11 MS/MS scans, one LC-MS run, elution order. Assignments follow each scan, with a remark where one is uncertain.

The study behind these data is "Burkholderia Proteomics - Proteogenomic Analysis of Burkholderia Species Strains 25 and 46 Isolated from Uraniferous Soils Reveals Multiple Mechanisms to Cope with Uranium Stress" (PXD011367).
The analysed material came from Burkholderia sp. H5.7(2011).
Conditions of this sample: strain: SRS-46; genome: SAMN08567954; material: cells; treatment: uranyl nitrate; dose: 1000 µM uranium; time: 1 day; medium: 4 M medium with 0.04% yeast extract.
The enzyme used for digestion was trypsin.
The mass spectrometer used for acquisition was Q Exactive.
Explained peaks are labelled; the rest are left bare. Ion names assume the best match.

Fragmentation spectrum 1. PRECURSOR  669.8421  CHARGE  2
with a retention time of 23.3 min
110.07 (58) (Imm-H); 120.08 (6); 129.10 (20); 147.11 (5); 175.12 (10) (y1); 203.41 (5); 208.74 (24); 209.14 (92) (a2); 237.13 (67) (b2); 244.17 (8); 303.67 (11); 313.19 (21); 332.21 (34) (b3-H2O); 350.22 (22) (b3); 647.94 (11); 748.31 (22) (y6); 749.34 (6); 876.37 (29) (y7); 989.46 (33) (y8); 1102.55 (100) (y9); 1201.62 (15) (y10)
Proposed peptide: HVLIQGNTDE(cam)R
P(correct): 0.40
Also possible: HVLIQGNTD(cam)ER (0.35); something else (0.25)
Positional isomers that this scan does not fully resolve.
Precursor neutral mass: 1337.670 Da

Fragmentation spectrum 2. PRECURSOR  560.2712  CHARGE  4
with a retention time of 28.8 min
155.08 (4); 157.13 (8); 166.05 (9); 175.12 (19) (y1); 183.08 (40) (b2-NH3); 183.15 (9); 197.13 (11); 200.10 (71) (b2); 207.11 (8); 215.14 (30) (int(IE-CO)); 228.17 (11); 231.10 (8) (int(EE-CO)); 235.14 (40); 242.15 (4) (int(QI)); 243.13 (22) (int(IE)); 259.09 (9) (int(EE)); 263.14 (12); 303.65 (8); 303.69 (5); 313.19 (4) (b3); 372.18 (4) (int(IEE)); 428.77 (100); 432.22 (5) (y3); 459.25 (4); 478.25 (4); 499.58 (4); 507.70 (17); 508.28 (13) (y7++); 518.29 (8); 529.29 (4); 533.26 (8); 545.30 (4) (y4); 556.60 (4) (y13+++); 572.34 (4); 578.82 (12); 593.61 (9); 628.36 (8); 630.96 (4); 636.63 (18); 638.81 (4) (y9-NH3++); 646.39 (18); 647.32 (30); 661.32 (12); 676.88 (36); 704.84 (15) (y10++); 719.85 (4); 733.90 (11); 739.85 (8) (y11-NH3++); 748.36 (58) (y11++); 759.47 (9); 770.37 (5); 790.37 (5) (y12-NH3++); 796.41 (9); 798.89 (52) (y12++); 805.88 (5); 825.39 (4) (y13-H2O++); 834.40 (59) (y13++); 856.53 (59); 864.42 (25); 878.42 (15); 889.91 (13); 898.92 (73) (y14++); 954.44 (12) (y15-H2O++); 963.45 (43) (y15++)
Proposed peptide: AQIEEATSDYDRE(cam)KLQER
P(correct): 0.55
Also possible: AQIEEATSDYDREK(cam)LQER (0.15); something else (0.30)
Positional isomers that this scan does not fully resolve.
Precursor neutral mass: 2237.056 Da

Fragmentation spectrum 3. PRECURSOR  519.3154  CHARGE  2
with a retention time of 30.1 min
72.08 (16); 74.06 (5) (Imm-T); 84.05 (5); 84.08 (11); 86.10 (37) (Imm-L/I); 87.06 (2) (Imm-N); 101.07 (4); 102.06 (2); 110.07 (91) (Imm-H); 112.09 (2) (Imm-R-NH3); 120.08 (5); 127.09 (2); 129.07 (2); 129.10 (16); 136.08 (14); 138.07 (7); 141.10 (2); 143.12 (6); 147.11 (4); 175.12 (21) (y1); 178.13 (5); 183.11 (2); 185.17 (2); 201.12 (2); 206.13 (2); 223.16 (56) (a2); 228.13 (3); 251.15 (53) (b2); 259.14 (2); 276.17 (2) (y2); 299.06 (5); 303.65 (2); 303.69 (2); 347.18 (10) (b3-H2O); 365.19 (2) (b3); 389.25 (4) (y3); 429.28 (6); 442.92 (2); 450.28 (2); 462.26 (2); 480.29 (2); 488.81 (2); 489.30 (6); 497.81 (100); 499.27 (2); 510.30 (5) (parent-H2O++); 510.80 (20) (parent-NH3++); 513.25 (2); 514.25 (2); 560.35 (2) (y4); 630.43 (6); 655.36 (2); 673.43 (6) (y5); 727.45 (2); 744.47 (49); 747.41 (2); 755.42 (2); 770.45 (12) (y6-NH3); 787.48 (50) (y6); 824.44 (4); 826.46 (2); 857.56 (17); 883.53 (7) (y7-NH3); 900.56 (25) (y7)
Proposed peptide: HLNLK(carb)ITR
P(correct): 0.90
Modified residues: carbamylation on K5
Matched intensity: 55%
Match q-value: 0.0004
Precursor neutral mass: 1036.616 Da
Order taken from the database: none

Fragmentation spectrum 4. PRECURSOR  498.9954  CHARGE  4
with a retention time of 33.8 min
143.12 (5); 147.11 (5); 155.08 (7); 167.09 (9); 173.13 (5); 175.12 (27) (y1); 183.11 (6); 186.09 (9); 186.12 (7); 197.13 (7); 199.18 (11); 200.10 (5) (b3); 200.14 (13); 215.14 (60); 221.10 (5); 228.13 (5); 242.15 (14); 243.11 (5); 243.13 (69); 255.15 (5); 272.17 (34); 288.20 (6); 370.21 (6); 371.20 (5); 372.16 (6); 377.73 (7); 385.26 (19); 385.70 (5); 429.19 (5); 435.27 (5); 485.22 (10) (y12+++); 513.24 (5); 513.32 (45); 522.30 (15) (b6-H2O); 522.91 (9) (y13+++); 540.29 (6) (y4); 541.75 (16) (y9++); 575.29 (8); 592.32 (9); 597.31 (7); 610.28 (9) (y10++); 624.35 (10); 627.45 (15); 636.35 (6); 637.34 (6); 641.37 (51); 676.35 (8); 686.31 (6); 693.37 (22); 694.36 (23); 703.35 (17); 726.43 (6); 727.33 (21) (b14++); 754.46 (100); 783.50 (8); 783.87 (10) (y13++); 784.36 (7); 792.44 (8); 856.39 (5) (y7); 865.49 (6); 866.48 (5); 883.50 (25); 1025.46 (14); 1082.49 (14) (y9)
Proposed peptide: AGANLISFHPEGSD(cam)HIDR
P(correct): 0.15
Also possible: AGANLISFHPEGSDH(cam)IDR (0.15); AGANLISFHPEGSDHID(cam)R (0.05); something else (0.65)
Positional isomers that this scan does not fully resolve.
Precursor neutral mass: 1991.952 Da

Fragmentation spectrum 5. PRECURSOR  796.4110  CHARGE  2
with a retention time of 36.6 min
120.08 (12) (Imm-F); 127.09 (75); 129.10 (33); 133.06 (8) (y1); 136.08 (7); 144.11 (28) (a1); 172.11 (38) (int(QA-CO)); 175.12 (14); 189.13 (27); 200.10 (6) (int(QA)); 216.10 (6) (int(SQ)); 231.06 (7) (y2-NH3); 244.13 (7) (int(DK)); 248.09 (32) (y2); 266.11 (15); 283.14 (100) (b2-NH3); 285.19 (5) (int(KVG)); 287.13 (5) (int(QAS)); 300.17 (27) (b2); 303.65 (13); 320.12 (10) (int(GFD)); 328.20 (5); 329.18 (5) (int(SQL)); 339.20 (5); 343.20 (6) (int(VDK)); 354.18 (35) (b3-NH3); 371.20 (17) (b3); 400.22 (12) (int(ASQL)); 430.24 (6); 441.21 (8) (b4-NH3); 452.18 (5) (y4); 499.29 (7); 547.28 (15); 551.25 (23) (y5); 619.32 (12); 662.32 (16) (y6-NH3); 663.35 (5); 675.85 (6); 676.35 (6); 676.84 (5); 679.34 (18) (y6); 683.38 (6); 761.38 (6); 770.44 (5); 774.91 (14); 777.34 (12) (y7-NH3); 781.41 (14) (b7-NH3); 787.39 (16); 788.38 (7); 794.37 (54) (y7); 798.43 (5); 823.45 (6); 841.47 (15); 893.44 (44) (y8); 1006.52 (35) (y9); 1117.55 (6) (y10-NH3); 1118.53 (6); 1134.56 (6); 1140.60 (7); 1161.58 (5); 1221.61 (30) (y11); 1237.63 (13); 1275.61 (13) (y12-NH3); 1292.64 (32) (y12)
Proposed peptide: K(carb)QASQLVDKVGFDN
P(correct): 0.60
Also possible: (carb)-KQASQLVDKVGFDN (0.30)
Positional isomers that this scan does not fully resolve.
Precursor neutral mass: 1590.807 Da

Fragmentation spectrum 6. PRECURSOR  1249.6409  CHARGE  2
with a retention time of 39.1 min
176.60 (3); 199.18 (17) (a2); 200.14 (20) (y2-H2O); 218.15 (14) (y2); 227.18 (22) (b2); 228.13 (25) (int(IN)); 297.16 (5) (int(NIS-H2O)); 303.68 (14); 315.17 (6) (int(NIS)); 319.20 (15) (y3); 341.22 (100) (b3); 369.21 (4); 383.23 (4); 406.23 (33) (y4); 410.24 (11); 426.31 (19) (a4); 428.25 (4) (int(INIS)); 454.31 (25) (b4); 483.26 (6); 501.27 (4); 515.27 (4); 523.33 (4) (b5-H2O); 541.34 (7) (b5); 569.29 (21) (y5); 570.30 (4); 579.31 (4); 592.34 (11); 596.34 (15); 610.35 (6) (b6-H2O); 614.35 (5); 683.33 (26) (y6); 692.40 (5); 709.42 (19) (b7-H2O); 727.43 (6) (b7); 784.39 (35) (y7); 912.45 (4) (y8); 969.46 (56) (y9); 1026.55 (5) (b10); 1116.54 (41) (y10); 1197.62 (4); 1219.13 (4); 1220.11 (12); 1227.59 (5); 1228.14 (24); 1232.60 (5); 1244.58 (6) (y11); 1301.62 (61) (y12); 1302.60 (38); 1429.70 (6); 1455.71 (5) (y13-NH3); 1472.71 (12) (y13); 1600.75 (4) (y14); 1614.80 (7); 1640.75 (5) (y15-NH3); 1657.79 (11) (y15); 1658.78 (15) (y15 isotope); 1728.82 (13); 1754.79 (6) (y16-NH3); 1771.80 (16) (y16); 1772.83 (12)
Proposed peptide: IINISSVNGQK(carb)GQFGQTNYSTAK
P(correct): 0.90
Modified residues: carbamylation on K11
Matched intensity: 75%
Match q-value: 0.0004
Precursor neutral mass: 2497.267 Da
Order taken from the database: S6-V7, A22-K23

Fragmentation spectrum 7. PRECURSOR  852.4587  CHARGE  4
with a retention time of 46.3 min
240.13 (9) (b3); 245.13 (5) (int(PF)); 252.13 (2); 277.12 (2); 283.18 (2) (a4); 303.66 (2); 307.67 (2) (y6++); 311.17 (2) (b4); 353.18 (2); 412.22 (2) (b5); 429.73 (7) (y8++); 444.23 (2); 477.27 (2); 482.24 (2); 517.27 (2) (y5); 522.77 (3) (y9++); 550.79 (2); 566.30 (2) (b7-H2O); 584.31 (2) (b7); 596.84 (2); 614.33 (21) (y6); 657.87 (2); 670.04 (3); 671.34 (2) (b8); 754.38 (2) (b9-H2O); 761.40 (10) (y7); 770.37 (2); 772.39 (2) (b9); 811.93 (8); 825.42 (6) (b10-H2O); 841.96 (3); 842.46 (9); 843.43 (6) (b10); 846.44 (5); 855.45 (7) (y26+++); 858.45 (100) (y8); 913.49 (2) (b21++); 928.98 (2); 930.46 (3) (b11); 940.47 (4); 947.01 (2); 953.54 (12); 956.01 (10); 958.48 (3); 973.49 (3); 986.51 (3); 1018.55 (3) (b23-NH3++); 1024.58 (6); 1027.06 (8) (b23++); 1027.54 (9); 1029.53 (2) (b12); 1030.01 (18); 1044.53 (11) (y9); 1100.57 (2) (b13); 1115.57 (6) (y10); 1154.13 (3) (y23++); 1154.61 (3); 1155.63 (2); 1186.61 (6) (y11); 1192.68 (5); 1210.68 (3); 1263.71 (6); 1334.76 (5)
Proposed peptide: AAPATTASTASVAPASGVK(me)TALNPAAAWPFPTGSRP
P(correct): 0.75
Also possible: something else (0.25)
Precursor neutral mass: 3405.806 Da

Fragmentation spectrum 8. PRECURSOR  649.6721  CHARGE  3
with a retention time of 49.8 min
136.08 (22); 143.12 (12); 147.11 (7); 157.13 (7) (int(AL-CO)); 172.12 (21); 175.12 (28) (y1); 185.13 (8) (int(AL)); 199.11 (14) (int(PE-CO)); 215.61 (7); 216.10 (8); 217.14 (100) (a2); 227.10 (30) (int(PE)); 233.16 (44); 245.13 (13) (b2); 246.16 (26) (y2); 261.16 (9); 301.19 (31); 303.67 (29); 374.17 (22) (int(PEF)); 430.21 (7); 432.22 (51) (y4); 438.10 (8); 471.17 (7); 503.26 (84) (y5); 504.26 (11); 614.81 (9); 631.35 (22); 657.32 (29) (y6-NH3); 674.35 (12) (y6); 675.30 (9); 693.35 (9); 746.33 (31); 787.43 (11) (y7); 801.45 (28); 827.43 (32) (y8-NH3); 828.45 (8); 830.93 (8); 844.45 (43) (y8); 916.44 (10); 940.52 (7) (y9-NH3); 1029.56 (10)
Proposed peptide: MLPEFETAALGLK(carb)AGEAR
P(correct): 0.40
Also possible: something else (0.60)
Precursor neutral mass: 1945.994 Da

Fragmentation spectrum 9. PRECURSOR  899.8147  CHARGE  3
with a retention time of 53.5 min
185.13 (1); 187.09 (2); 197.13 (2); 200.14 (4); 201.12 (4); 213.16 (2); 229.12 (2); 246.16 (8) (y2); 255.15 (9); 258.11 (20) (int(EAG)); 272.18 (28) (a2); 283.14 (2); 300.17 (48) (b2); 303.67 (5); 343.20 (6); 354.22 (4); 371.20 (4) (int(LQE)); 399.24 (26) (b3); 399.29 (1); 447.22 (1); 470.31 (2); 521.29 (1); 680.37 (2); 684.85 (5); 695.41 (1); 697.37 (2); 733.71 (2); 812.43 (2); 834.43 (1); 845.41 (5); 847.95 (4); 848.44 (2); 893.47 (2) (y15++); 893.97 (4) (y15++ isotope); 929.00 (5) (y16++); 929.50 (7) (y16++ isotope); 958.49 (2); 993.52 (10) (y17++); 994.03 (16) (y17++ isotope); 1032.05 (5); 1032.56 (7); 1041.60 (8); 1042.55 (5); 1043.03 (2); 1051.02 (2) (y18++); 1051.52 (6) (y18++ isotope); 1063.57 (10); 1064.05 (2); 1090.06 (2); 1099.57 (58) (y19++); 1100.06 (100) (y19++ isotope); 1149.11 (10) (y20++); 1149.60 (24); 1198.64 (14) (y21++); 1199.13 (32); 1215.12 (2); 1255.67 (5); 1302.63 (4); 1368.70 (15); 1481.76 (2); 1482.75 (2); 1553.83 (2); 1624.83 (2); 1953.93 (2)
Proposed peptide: WLVVPDEAGLQEPDREILLFEAR selected as M+2
P(correct): 0.75
Also possible: WLVVPDEAGLQ(deam)EPDREILLFEAR selected as M+1 (0.15)
The extra dalton could be deamidation or an isotope peak.
Precursor neutral mass: 2696.422 Da (M+2 peak)

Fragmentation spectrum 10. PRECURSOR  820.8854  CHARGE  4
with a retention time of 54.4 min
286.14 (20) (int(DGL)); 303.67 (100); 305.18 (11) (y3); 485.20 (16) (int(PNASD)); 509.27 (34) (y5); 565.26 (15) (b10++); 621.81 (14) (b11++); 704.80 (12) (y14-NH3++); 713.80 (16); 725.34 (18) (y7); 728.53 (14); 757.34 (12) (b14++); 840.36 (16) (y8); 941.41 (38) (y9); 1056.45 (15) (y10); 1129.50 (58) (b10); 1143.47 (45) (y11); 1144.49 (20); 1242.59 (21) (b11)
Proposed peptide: VANEESRVDELVDGLLDPNASDTDTDGFSAK selected as M+1
P(correct): 0.65
Also possible: VANEESRVDELVDGLLDPN(deam)ASDTDTDGFSAK (0.25)
The extra dalton could be deamidation or an isotope peak.
Precursor neutral mass: 3279.512 Da (M+1 peak)

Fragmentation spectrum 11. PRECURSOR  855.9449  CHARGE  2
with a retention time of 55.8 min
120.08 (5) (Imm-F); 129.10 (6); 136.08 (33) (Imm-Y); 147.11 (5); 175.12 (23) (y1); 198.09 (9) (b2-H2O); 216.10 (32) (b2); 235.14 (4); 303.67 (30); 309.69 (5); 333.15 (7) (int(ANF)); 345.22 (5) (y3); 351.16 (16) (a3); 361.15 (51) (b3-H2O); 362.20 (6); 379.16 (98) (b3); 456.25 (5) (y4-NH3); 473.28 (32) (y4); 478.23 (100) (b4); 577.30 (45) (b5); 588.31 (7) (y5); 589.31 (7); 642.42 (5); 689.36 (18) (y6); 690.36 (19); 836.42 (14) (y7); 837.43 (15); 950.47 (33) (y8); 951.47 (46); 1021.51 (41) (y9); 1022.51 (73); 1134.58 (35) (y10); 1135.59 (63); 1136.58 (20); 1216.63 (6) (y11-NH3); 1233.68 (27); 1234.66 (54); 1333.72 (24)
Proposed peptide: (carb)-ATYVVLANFTDQGIR
P(correct): 0.90
Modified residues: carbamylation on the N-terminus
Matched intensity: 60%
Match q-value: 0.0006
Precursor neutral mass: 1709.875 Da
Order taken from the database: A1-T2, G13-I14